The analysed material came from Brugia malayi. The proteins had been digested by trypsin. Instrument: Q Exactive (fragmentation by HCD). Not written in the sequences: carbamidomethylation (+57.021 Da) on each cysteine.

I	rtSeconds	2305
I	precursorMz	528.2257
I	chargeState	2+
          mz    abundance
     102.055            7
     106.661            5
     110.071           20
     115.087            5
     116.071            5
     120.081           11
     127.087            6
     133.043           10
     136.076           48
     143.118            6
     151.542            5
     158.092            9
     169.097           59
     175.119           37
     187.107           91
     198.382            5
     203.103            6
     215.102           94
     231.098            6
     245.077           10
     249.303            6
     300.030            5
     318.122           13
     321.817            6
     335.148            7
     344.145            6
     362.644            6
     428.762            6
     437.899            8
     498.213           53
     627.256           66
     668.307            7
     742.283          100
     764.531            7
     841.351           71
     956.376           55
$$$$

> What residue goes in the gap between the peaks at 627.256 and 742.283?
Difference 115.027, in line with aspartate (D) (residue mass 115.027).

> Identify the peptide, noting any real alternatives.
VDVDEYCR
Certainty: 0.99
Close rivals: none

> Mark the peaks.
102.055 (imm. E) | 133.043 (imm. C(cam)) | 136.076 (imm. Y) | 158.092 (y1-NH3) | 175.119 (y1) | 187.107 (a2) | 215.102 (b2) | 245.077 (internal DE) | 318.122 (y2-NH3) | 335.148 (y2) | 344.145 (internal VDE) | 498.213 (y3) | 627.256 (y4) | 742.283 (y5) | 841.351 (y6) | 956.376 (y7)

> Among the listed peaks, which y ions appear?
y1, y2, y3, y4, y5, y6 and y7.

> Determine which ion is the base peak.
Assignment for m/z 742.283: y5, i.e. the last 5 residues (DEYCR), charge 1+.

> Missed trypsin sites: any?
None.

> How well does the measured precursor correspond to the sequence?
m/z (calc) = 528.2268; error = -2.0 ppm.